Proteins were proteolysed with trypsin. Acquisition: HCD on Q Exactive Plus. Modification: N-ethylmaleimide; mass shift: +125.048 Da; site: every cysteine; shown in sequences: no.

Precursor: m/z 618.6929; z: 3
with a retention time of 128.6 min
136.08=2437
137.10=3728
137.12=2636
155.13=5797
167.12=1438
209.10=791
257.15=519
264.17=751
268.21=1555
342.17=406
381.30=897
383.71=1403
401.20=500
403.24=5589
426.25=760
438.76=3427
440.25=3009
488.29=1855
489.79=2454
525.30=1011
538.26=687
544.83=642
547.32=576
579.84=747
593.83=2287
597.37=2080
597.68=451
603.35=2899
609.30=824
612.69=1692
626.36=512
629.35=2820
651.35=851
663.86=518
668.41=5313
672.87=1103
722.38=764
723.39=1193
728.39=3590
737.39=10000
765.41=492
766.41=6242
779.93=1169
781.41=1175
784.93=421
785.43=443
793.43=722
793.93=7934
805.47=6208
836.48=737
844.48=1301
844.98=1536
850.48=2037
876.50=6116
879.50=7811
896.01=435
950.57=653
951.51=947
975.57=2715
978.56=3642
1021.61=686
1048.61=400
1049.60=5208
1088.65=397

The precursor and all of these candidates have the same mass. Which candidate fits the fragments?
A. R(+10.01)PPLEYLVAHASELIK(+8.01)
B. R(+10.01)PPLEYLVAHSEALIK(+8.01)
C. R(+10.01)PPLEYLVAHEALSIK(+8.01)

A, i.e. R(+10.01)PPLEYLVAHASELIK(+8.01). How many b and y ions match? 31 for A, 28 for B and 26 for C.

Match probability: 0.99
Identified fragments: imm Y (136.08); y1-H2O (137.12); y1 (155.13); internal-AH (209.10); b2 (264.17); y2 (268.21); y3 (381.30); b6 2+ (383.71); internal-ASEL (401.20); y7 2+ (403.24); y8 2+ (438.76); b7 2+ (440.25); y9 2+ (488.29); b8 2+ (489.79); b9 2+ (525.30); y10 2+ (544.83); b10 2+ (593.83); y5 (597.37); b5 (603.35); precursor-H2O 3+ (612.69); y11 2+ (626.36); b11 2+ (629.35); b12-H2O 2+ (663.86); y6 (668.41); b12 2+ (672.87); b13-H2O 2+ (728.39); b13 2+ (737.39); b6 (766.41); b14-H2O 2+ (784.93); b14-H2O 2+ 13C (785.43); b14 2+ (793.93); y7 (805.47); y15 2+ (844.48); y15 2+ 13C (844.98); b15 2+ (850.48); y8 (876.50); b7 (879.50); a8 (950.57); y9 (975.57); b8 (978.56); a9 (1021.61); b9 (1049.60); y10 (1088.65)